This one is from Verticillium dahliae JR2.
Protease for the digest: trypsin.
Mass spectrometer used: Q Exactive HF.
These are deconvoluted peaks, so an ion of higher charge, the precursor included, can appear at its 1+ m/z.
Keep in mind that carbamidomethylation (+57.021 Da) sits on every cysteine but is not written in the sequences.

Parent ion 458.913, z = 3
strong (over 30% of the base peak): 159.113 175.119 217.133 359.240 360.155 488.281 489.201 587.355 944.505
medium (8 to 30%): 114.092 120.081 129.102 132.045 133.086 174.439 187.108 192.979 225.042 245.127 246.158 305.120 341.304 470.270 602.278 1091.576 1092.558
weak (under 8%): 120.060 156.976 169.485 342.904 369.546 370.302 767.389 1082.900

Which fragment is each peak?
- y1, 175.119
- y2, 246.158
- y3, 359.240
- y4, 488.281
- y5, 587.355
- y8, 944.505
- y9, 1091.576
- b2, 187.108
- y4-H2O, 470.270
- a2, 159.113
- internal-PF-CO, 217.133
- internal-PF, 245.127
- internal-PFD, 360.155
- internal-PFDE, 489.201
- F immonium, 120.081

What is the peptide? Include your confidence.
SVPFDEIVEIAR - 0.99

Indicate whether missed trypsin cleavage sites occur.
No missed sites.

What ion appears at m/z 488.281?
The peak at m/z 488.281 is the ion y4, which here means the last 4 residues (EIAR), charge 1+.

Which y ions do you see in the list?
y1, y2, y3, y4, y5, y8 and y9.